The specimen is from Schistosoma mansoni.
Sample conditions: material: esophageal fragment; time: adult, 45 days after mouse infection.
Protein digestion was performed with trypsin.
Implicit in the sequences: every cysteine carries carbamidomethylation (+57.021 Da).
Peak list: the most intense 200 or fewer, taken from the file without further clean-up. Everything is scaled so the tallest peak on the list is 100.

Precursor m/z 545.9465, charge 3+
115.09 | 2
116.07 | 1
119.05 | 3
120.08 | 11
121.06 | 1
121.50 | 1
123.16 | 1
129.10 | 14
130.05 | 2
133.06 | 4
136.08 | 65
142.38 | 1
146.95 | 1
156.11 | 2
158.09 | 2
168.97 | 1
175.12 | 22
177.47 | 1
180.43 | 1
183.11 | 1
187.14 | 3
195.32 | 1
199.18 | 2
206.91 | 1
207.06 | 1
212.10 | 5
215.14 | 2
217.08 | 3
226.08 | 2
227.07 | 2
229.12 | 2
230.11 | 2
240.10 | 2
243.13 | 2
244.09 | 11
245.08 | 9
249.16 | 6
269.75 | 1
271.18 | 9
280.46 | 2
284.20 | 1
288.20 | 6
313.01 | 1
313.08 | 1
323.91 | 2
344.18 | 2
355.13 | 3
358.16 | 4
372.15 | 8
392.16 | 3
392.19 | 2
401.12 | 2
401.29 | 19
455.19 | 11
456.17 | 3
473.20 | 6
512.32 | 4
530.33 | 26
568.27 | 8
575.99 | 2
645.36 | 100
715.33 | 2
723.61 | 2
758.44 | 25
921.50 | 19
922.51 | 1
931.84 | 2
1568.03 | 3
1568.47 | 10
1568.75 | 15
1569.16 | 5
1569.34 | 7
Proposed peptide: DQQTLEYIDEILR
Reliability: secure, 99%
Formula: C71H114N18O26
Theoretical neutral mass: 1634.8152 Da
Precursor mass error: +1.5 ppm
Intensity explained: 76%
Cleavages seen: 10 of 12
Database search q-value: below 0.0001
Protein match: Pre-mRNA-splicing factor SYF2 (G4VCS4)
Organism: Schistosoma mansoni
Neutral mass: 1634.818 Da
Residues whose order the peaks leave open: D1-Q2, L5-E6
Assignments: 645.36: y5 | 136.08: imm Y | 530.33: y4 | 758.44: y6 | 175.12: y1 | 401.29: y3 | 921.50: y7 | 455.19: b4-18 | 244.09: b2 | 245.08: internal-DE | 271.18: y2-17 | 568.27: b5-18 | 372.15: b3 | 473.20: b4 | 288.20: y2 | 212.10: internal-QT-18 | 512.32: y4-18 | 358.16: internal-IDE | 355.13: b3-17 | 217.08: internal-DE-28 | 187.14: internal-TL-28 | 456.17: b4-17 | 229.12: internal-ID | 243.13: internal-LE | 215.14: internal-TL | 158.09: y1-17 | 715.33: b6 | 227.07: b2-17 | 230.11: internal-QT | 226.08: b2-18 | 344.18: internal-TLE | 922.51: y7 isotope